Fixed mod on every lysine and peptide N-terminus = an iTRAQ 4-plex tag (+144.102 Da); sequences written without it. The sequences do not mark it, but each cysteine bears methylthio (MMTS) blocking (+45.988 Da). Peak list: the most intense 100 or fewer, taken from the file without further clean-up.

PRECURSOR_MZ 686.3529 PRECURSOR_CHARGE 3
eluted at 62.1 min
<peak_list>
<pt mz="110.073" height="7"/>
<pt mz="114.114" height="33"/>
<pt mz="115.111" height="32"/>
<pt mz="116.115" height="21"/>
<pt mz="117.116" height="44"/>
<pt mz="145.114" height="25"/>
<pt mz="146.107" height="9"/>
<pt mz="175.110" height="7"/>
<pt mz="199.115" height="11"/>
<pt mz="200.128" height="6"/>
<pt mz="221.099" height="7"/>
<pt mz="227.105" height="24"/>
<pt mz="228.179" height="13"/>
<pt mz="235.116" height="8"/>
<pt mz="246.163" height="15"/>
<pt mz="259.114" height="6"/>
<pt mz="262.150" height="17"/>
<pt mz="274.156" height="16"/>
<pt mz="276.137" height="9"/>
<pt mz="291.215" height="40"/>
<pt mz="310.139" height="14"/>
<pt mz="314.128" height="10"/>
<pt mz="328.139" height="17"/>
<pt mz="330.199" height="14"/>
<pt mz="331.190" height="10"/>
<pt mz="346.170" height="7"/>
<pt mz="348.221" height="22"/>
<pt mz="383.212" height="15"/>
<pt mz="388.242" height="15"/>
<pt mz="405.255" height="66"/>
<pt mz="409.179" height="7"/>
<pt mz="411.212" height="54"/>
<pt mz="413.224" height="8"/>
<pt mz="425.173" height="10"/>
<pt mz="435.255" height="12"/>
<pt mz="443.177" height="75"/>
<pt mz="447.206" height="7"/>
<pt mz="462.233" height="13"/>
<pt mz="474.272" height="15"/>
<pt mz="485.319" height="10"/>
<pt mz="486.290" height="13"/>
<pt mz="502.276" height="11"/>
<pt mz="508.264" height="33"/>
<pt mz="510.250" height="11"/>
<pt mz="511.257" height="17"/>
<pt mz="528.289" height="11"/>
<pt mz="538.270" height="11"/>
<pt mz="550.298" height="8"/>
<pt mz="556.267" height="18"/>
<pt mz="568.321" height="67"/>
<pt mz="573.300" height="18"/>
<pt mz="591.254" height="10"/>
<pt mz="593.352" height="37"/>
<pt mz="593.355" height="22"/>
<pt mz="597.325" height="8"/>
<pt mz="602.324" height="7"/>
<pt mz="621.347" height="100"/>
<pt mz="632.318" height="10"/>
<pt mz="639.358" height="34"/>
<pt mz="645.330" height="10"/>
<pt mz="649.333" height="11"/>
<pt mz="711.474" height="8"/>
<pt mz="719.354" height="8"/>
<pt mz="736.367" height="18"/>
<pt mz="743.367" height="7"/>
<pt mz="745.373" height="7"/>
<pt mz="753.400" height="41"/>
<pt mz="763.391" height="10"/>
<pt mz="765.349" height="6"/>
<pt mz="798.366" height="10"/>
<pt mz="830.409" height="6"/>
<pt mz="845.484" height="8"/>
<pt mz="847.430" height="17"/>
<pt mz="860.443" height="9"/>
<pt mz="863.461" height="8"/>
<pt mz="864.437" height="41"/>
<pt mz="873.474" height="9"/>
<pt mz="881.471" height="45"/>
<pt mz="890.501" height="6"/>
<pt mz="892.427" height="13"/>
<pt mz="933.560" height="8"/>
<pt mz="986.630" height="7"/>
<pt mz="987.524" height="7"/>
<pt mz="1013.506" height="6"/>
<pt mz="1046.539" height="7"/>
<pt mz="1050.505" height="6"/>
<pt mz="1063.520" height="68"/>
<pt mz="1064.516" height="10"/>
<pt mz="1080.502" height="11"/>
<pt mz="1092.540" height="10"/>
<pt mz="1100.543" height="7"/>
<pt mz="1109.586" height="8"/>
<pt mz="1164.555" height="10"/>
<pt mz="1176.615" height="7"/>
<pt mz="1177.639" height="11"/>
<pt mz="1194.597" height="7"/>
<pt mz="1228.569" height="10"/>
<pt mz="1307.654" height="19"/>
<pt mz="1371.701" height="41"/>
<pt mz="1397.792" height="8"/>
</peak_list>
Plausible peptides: {"EHPIPETDIQNAYNK": 0.99}
Elemental formula: C85[13C]6H141N23[15N]2O29; Calculated monoisotopic mass: 2056.0469 Da; Intensity explained: 54%; Protein: peptidylprolyl isomerase (DN052_05660, A0A2W1K680); Taxon: Acidithiobacillus ferrooxidans; Precursor neutral mass: 2056.037 Da
Annotation:
Imm-H	110.07
tag reporter	114.11
tag reporter	115.11
tag reporter	116.12
tag reporter	117.12
b1+	274.16
y1+	291.22
a2+	383.21
y2+	405.26
b2+	411.21
internal-PETD	443.18
b3+	508.26
y3+	568.32
a4+	593.35
b4+	621.35
y4+	639.36
y5-NH3+	736.37
b12++	745.37
y5+	753.40
b6+	847.43
y6-NH3+	864.44
y6+	881.47
b8+	1063.52
b8+ isotope	1064.52
y8-NH3+	1092.54
y8+	1109.59
b9+	1176.62

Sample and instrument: Biological source: Acidithiobacillus ferrooxidans ATCC 53993. Conditions of this sample: strain: ATCC 53993; material: cells; itraq mix: control (114), adapted to 100 mM CdSO4 (115), 60 min shock in 75 mM CdSO4 (116). Enzymatic digestion was performed using trypsin. MS instrument: TripleTOF 5600.